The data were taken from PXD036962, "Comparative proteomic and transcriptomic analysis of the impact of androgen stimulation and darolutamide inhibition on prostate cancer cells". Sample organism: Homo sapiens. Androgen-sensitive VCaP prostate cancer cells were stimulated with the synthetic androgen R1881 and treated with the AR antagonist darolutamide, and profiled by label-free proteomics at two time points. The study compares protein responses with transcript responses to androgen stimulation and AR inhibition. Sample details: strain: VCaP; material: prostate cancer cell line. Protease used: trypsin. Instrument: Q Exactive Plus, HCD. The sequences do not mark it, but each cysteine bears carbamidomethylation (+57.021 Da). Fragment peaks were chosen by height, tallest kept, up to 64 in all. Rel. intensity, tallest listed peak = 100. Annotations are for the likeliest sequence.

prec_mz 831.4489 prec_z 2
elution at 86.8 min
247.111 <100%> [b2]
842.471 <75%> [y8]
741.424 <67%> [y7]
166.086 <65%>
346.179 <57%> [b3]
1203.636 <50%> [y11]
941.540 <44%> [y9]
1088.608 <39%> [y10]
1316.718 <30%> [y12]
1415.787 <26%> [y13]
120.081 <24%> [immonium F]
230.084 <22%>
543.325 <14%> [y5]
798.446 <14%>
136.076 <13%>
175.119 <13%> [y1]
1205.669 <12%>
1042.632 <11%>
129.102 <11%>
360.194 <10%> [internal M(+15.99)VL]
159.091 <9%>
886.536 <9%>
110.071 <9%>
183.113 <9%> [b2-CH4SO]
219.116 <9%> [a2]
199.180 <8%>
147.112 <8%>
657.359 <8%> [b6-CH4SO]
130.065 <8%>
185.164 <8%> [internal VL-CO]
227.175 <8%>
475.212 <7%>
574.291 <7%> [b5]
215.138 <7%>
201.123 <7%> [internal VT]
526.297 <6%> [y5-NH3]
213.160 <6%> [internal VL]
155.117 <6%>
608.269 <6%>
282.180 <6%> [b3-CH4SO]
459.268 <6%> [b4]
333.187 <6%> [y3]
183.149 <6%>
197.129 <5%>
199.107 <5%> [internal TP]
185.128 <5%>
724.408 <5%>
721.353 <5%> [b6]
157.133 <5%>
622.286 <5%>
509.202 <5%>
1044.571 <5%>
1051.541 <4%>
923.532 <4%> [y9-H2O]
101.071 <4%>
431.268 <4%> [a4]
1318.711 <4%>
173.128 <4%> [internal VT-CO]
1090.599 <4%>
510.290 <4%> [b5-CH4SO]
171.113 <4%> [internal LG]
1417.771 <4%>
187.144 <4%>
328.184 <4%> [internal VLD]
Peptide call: VM(+15.99)VLDFVTPTPLGTR (confidence 99%)
Molecular formula: C75H124N18O22S
Monoisotopic mass: 1660.8858 Da
Intensity explained: 69%
Bond coverage: 10 of 14
Source protein: Thioredoxin reductase 1, cytoplasmic (TXNRD1, Q16881)
Protein positions: 188-202
Neutral mass: 1660.883 Da